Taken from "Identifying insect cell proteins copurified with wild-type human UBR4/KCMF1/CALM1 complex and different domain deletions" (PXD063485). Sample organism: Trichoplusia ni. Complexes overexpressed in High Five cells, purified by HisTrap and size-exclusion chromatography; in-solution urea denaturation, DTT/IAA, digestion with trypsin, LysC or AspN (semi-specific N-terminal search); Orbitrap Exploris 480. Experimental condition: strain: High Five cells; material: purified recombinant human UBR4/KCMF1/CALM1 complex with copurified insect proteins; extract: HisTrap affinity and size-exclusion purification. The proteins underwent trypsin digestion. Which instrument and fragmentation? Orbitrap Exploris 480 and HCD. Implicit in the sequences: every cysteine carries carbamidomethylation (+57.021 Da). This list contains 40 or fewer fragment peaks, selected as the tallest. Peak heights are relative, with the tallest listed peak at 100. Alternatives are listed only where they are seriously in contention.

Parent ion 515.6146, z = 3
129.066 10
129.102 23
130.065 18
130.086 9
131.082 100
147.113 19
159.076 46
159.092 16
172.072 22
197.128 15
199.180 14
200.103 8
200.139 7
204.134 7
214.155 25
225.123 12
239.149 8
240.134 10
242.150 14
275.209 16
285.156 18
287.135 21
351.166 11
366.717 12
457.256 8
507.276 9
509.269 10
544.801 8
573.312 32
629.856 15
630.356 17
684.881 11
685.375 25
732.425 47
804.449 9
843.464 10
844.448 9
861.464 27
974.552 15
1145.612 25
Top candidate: SAQIGNLESELQKK (prob. 99%)
PTMs: none
Molecular formula: C65H113N19O24
Taxon: Trichoplusia ni
Order not shown by the fragments: S1-A2, S9-Q12
Fragment assignments: 129.102 y1-18; 130.086 y1-17; 131.082 a2; 147.113 y1; 159.076 b2; 172.072 int. GN; 200.103 int. AQ; 214.155 int. QI-28; 242.150 int. QI; 275.209 y2; 285.156 int. IGN; 287.135 b3; 366.717 y6^2+; 544.801 y9^2+; 573.312 y10^2+; 629.856 y11^2+; 630.356 y11^2+ M+1; 684.881 y12-18^2+; 685.375 y12-17^2+; 732.425 y6; 843.464 y7-18; 844.448 y7-17; 861.464 y7; 974.552 y8; 1145.612 y10